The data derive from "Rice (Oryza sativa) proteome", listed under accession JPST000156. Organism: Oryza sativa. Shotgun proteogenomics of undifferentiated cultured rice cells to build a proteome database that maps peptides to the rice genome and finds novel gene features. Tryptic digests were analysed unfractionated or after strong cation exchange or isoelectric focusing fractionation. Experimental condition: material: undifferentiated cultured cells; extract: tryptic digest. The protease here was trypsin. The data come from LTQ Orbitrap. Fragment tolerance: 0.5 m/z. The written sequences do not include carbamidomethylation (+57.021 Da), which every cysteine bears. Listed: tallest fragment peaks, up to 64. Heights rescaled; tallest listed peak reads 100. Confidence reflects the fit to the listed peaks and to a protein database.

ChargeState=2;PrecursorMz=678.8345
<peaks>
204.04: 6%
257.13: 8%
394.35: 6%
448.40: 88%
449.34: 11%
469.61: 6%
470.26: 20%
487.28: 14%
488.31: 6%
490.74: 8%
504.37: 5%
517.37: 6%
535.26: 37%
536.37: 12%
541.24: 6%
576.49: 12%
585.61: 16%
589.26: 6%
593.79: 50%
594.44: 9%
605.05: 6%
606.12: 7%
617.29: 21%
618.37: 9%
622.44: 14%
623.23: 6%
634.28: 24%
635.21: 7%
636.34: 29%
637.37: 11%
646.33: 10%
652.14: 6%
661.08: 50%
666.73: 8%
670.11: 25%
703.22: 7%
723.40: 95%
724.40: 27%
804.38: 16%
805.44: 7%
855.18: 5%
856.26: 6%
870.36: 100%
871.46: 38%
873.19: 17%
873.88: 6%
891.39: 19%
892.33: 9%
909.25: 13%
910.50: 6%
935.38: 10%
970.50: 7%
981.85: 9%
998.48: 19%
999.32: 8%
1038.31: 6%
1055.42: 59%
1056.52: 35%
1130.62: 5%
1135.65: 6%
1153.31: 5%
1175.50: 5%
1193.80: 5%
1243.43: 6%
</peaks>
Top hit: LGMGQFSTSPFGK
Conf.: almost certain, 99%
Molecular formula: C61H93N15O18S; Calculated mass: 1355.6544 Da; Precursor mass error: +0.1 ppm; Intensity explained: 74%; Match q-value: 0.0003
Peak annotations:
204.04  y2
448.40  y4
535.26  y5
636.34  y6
723.40  y7
870.36  y8
998.48  y9
1055.42  y10
593.79  y11++
1243.43  y12
622.44  y12++
487.28  b5
634.28  b6
517.37  y5-H2O
490.74  y9-H2O++
470.26  b5-NH3
617.29  b6-NH3
703.22  b7-H2O
804.38  b8-H2O
891.39  b9-H2O
1135.65  b11-H2O
670.11  p-H2O++
449.34  y4 13C
488.31  b5 13C
536.37  y5 13C
618.37  b6-NH3 13C
635.21  b6 13C
637.37  y6 13C
724.40  y7 13C
871.46  y8 13C
999.32  y9 13C
1056.52  y10 13C